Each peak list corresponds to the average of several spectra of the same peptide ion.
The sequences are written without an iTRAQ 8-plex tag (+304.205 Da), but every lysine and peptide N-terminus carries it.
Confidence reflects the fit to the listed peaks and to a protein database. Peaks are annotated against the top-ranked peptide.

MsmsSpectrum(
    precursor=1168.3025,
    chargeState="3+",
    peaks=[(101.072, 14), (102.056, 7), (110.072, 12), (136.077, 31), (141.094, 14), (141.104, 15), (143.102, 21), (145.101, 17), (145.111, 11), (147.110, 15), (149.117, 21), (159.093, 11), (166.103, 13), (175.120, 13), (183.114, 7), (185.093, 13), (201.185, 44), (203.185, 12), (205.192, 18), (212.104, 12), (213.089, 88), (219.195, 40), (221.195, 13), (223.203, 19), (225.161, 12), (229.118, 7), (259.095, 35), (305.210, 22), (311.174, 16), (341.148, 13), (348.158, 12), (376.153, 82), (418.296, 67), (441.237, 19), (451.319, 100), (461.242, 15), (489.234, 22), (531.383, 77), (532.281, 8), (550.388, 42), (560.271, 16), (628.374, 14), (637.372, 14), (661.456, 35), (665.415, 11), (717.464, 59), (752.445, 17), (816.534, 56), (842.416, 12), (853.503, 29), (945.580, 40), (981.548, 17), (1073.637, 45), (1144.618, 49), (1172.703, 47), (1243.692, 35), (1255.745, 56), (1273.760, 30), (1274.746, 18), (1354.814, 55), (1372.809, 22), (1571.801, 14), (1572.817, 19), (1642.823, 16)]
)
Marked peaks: 451.319 [y1], 213.089 [PD internal], 376.153 [PDY internal], 531.383 [b2], 418.296 [b1], 717.464 [b3], 816.534 [b4], 1255.745 [b8-H2O], 1354.814 [b9-H2O], 1144.618 [y7], 1172.703 [b7], 1073.637 [b6], 550.388 [y2], 945.580 [b5], 1243.692 [y8], 136.077 [Y immonium], 1273.760 [b8], 853.503 [y5], 1372.809 [b9], 305.210 [intact tag], 489.234 [PDYL internal], 1572.817 [y12 isotope], 1274.746 [b8 isotope], 752.445 [y4], 981.548 [y6], 560.271 [PDYLA internal], 101.072 [Q immonium], 1571.801 [y12], 185.093 [PD-CO internal], 159.093 [W immonium], 665.415 [y3], 102.056 [E immonium], 229.118 [VE internal]
Suggested sequence: LLWVEQVTVPDYLAGN[Deamidated]GVVYQTSDVK (99%)
Modifications: deamidation on N16
Chemical formula: C147[13C]14H252N36[15N]2O48
Explained intensity: 69%
Source protein: Intermembrane transport lipoprotein PqiC (pqiC, P0AB10)
Position in protein: 45-70
Order not shown by the fragments: P10-A14, G15-V18

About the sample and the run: Sample: Escherichia coli. Fragmentation mode: HCD.